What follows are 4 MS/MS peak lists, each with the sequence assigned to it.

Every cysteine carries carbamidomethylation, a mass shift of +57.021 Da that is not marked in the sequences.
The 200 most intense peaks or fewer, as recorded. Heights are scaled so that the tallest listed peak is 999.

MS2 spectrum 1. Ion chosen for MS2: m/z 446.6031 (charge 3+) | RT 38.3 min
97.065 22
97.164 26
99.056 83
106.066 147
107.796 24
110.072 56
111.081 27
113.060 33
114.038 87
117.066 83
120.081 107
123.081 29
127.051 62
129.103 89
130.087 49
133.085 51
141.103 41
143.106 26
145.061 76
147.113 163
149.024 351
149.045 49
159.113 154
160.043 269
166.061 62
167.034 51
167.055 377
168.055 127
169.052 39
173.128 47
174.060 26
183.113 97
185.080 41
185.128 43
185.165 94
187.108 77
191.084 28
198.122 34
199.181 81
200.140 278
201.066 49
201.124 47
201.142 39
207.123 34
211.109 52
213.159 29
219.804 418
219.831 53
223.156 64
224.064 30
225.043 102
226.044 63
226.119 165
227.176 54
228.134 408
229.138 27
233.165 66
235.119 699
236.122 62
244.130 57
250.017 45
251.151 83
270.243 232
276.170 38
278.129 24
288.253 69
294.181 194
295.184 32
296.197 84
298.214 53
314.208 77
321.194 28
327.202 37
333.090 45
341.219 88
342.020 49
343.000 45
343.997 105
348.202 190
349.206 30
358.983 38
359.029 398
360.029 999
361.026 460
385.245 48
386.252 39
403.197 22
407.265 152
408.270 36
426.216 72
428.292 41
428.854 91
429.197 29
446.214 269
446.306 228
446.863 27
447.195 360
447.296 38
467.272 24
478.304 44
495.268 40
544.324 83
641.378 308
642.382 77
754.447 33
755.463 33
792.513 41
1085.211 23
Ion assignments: imm H = 110.072, a2+ = 117.066, imm F = 120.081, b2-H2O+ = 127.051, y1-H2O+ = 129.103, y1-NH3+ = 130.087, b2+ = 145.061, y1+ = 147.113, b3-H2O+ = 226.119, b3+ = 244.130, y2-H2O+ = 276.170, y2+ = 294.181, y2+ iso1 = 295.184, y5++ = 321.194, y3+ = 407.265, y3+ iso1 = 408.270, y4+ = 544.324, y5+ = 641.378, y5+ iso1 = 642.382
Sequence: GSVLNLIPHLFK (confidence 99%)

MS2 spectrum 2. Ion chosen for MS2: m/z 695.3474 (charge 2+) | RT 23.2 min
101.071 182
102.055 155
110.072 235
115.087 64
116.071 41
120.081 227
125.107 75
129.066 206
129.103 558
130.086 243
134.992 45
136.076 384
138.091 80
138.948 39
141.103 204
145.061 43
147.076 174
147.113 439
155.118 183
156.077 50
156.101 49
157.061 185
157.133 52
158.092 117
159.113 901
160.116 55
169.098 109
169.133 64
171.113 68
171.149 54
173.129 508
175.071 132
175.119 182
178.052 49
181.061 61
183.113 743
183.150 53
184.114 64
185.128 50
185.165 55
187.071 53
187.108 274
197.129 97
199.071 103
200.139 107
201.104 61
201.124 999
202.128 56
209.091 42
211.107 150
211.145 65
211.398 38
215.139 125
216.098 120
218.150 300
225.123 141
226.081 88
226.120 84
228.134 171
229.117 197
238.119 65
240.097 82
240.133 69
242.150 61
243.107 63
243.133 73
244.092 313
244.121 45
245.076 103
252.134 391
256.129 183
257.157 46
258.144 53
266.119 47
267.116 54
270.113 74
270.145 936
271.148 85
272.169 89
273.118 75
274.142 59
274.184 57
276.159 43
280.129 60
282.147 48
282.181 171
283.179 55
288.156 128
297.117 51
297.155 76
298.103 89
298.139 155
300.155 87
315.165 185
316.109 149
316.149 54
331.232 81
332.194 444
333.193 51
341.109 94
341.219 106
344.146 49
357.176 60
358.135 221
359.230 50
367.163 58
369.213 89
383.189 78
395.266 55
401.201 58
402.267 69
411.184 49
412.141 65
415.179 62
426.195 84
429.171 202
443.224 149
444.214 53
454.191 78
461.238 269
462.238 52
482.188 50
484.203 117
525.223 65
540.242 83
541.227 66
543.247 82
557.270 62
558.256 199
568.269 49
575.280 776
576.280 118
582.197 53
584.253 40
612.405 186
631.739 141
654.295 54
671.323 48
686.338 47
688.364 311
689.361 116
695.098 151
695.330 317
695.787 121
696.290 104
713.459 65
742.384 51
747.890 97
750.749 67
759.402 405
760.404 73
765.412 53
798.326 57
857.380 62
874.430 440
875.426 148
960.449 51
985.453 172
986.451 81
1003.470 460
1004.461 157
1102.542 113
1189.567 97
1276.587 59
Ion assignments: imm E = 102.055, y1-H2O+ = 129.103, y1-NH3+ = 130.086, int(SS-CO) = 147.076, y1+ = 147.113, int(SS-H2O) = 157.061, int(AI-CO) = 157.133, int(SV-CO) = 159.113, int(SV-CO) iso1 = 160.116, int(SV-H2O) = 169.098, a2+ = 173.129, int(SS) = 175.071, b2-H2O+ = 183.113, b2-H2O+ iso1 = 184.114, int(AI) = 185.128, int(DA) = 187.071, int(SV) = 187.108, y2-H2O+ = 200.139, b2+ = 201.124, b2+ iso1 = 202.128, int(VE-H2O) = 211.107, int(NE-CO) = 216.098, y2+ = 218.150, int(NE-H2O) = 226.081, int(IN) = 228.134, int(VE) = 229.117, int(NE) = 244.092, int(ED) = 245.076, int(SSV-H2O) = 256.129, b3-H2O+ = 270.145, b3-H2O+ iso1 = 271.148, int(SSV) = 274.142, b3+ = 288.156, int(SVE-H2O) = 298.139, int(DAI) = 300.155, y3-NH3+ = 315.165, int(SVE) = 316.149, y3+ = 332.194, int(VED) = 344.146, int(INE) = 357.176, int(NEN) = 358.135, b4-H2O+ = 369.213, int(NENA) = 429.171, y4-H2O+ = 443.224, y4-NH3+ = 444.214, y4+ = 461.238, y4+ iso1 = 462.238, y5-H2O+ = 557.270, y5-NH3+ = 558.256, y5+ = 575.280, y5+ iso1 = 576.280, precursor-H2O++ = 686.338, y6+ = 688.364, y7+ = 759.402, y7+ iso1 = 760.404, y8+ = 874.430, y8+ iso1 = 875.426, y9-H2O+ = 985.453, y9-H2O+ iso1 = 986.451, y9+ = 1003.470, y10+ = 1102.542, y11+ = 1189.567
Sequence: LSSVEDAINENAK (confidence 99%)

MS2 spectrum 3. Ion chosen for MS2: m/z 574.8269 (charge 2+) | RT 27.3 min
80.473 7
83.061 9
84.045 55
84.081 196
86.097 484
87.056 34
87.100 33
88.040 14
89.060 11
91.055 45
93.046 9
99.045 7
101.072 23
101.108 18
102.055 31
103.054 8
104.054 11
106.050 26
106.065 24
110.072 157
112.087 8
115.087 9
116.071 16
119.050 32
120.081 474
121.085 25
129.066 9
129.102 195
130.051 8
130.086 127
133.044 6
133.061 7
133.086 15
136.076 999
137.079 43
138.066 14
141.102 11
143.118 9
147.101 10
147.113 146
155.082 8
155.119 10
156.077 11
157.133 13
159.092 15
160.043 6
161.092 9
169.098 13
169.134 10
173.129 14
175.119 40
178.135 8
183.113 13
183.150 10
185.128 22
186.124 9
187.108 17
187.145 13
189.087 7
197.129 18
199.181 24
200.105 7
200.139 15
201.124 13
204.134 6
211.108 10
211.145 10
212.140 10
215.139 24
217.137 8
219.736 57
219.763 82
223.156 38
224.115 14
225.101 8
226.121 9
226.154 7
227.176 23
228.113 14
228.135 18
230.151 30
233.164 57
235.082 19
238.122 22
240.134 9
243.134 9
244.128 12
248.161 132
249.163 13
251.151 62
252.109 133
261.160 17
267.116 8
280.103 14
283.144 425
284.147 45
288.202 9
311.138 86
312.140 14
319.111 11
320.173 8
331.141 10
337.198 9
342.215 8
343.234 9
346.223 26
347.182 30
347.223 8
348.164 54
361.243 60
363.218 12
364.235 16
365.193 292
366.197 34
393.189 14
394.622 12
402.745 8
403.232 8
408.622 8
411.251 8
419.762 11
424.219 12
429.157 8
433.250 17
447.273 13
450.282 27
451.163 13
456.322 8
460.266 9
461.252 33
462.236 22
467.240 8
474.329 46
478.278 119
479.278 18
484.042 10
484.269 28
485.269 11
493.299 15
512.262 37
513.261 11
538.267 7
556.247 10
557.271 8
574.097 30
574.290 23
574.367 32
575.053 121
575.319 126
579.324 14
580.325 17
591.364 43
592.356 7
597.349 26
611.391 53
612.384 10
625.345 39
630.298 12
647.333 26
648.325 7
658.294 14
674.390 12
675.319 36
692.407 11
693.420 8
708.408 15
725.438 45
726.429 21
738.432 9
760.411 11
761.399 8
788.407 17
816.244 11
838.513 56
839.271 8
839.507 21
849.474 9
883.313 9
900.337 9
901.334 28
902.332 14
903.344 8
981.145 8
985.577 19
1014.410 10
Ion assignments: imm K-NH3 = 84.081, imm L/I = 86.097, imm N = 87.056, imm L/I iso1 = 87.100, imm K = 101.108, imm H = 110.072, imm F = 120.081, imm F iso1 = 121.085, y1-H2O+ = 129.102, y1-NH3+ = 130.086, imm Y = 136.076, imm Y iso1 = 137.079, y1+ = 147.113, int(LT-CO) = 187.145, int(LT-H2O) = 197.129, int(IL-CO) = 199.181, int(LN-CO) = 200.139, int(LT) = 215.139, int(HI-CO) = 223.156, int(NH-CO) = 224.115, int(IL) = 227.176, int(LN) = 228.135, y2-H2O+ = 230.151, int(FL-CO) = 233.164, y2+ = 248.161, y2+ iso1 = 249.163, int(HI) = 251.151, int(NH) = 252.109, int(FL) = 261.160, a2+ = 283.144, a2+ iso1 = 284.147, b2+ = 311.138, b2+ iso1 = 312.140, y3-H2O+ = 343.234, y3+ = 361.243, y6++ = 363.218, int(HIL) = 364.235, int(LNH) = 365.193, int(LNH) iso1 = 366.197, y7-NH3++ = 411.251, y7++ = 419.762, b3+ = 424.219, y4-H2O+ = 456.322, y4+ = 474.329, int(LNHI) = 478.278, int(LNHI) iso1 = 479.278, y8++ = 493.299, int(FLNH) = 512.262, int(FLNH) iso1 = 513.261, b4+ = 538.267, y5+ = 611.391, a5+ = 647.333, b5-NH3+ = 658.294, b5+ = 675.319, y6-NH3+ = 708.408, y6+ = 725.438, a6+ = 760.411, b6+ = 788.407, y7+ = 838.513, y8+ = 985.577
Sequence: YFLNHILTK (confidence 99%)

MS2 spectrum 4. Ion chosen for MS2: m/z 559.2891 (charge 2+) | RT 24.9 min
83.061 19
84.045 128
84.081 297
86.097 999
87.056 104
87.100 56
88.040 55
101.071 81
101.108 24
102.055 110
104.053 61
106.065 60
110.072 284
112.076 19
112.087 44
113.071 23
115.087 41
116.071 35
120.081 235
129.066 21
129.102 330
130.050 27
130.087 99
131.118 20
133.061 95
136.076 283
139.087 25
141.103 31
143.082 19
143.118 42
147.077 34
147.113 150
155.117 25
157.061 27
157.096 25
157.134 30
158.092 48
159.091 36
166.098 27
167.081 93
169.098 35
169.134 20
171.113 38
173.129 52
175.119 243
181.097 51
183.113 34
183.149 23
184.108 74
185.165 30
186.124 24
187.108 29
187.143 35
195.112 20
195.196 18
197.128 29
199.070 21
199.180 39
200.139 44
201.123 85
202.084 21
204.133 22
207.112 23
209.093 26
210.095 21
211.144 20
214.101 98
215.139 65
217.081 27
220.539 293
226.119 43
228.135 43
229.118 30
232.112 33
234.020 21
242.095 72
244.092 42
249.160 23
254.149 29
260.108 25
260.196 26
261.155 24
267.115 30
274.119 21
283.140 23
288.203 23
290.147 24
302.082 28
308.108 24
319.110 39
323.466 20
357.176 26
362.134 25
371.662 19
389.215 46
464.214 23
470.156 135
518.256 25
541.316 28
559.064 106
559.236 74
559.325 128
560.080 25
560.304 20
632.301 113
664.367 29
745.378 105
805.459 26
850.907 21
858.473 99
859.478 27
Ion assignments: imm E-H2O = 84.045, imm L/I = 86.097, imm N = 87.056, imm L/I iso1 = 87.100, imm D = 88.040, a1+ = 101.071, imm E = 102.055, imm M = 104.053, imm R-NH3 = 112.087, y1-NH3+ = 158.092, y1+ = 175.119, a2+ = 232.112, b2-H2O+ = 242.095, b2+ = 260.108, y2+ = 290.147, int(LNE) = 357.176, y3+ = 389.215, y4+ = 518.256, y5+ = 632.301, y6+ = 745.378, y7+ = 858.473, y7+ iso1 = 859.478
Sequence: QMLLNEVDR (confidence 99%)

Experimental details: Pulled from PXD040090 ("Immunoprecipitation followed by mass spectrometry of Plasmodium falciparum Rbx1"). Organism(s): Plasmodium falciparum 3D7. Experimental condition: genotype: episomal PfRbx1-myc expression; treatment: Myc-Trap immunoprecipitation; extract: anti-Myc immunoprecipitate eluate. The digesting enzyme was trypsin. MS2 spectra: HCD, acquired on Q Exactive HF.